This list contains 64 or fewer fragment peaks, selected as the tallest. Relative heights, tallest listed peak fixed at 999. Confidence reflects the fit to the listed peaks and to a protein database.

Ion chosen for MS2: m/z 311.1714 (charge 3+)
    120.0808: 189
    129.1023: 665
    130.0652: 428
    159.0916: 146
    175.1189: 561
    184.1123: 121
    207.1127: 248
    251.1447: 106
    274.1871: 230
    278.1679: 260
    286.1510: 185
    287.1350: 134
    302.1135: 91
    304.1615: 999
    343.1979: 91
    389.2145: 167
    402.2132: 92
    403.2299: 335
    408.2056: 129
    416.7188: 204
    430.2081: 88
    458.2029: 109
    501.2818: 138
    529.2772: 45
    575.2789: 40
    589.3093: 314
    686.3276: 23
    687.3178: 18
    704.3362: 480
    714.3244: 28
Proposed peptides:
1) VKDWVER (high, 99%)
PTMs: none | Elemental formula: C42H66N12O12 | Mass error: +0.1 ppm | Bond coverage: 6 of 6 | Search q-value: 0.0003 | Protein: Acetyl-CoA carboxylase 1 (ACACA, Q13085) | Position in protein: 878-884 | Neutral mass: 930.492 Da | Order not fixed by the main ion series: none
Marked peaks: y(1) (175.1189); y(2) (304.1615); y(3) (403.2299); y(4) (589.3093); y(5) (704.3362); y(6)++ (416.7188); b(3) (343.1979); b(4) (529.2772); y(2)-H2O (286.1510); y(2)-NH3 (287.1350); y(5)-H2O (686.3276); y(6)-NH3++ (408.2056); a(4) (501.2818); int(DW) (302.1135); int(KDW) (430.2081); imm W (159.0916)

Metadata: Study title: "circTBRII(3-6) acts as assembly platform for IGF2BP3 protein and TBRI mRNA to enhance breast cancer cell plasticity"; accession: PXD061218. The sample under study is from Homo sapiens. Sample details: strain: MDA-MB-231; material: cell lysate; extract: RNA pull-down with biotinylated antisense probe, on-bead tryptic digest. Cleaved with trypsin. MS instrument: Orbitrap Exploris 480 | fragmentation: HCD.